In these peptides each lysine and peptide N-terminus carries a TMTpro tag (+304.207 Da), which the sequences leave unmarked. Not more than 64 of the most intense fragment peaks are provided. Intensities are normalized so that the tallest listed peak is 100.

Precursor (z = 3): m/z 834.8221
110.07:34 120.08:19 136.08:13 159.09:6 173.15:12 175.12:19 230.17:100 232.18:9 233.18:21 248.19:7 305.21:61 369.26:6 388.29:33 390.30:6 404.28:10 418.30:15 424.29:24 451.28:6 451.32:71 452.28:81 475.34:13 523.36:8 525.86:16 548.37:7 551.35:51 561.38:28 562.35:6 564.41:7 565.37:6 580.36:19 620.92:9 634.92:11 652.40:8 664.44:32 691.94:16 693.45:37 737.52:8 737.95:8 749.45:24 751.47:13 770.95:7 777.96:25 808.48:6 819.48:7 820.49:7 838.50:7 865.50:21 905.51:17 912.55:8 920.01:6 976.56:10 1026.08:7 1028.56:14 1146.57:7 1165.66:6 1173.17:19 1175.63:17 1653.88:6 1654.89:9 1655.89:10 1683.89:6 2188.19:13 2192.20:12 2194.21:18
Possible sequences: {"FVLSSGKFYGDLEK": "very high"}
Precursor error: +3.7 ppm
Explained intensity: 49%
Cleavages seen: 12 of 13
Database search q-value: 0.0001
Taxon: Mus musculus
Measured neutral mass: 2501.444 Da
Order not fixed by the main ion series: G6-K7
Assigned peaks: 120.08 is immonium F, 136.08 is immonium Y, 305.21 is tag ion, 424.29 is a1, 451.32 is y1, 452.28 is b1, 523.36 is a2, 551.35 is b2, 562.35 is y2-H2O, 580.36 is y2, 664.44 is b3, 693.45 is y3, 737.95 is b8 2+, 751.47 is b4, 808.48 is y4, 819.48 is b9 2+, 820.49 is b5-H2O, 838.50 is b5, 865.50 is y5, 905.51 is b11 2+, 920.01 is y11 2+, 976.56 is y12 2+, 1026.08 is y13 2+, 1028.56 is y6, 1175.63 is y7

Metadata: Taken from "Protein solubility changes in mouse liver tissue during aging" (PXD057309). Species sampled: Mus musculus. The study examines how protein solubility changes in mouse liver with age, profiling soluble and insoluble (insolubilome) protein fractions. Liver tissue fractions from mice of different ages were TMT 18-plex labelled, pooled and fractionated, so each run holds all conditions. Liver fractions run on short gels, in-gel trypsin digestion, TMT 18-plex labelling, pooled, basic pH reverse-phase offline fractionation, nano C18 acidic LC-MS/MS (90 min) in data-dependent HCD mode. Sample conditions: run type: fraction series; material: liver; fraction: 15. Enzyme: trypsin. These are HCD spectra acquired on Orbitrap Exploris 480.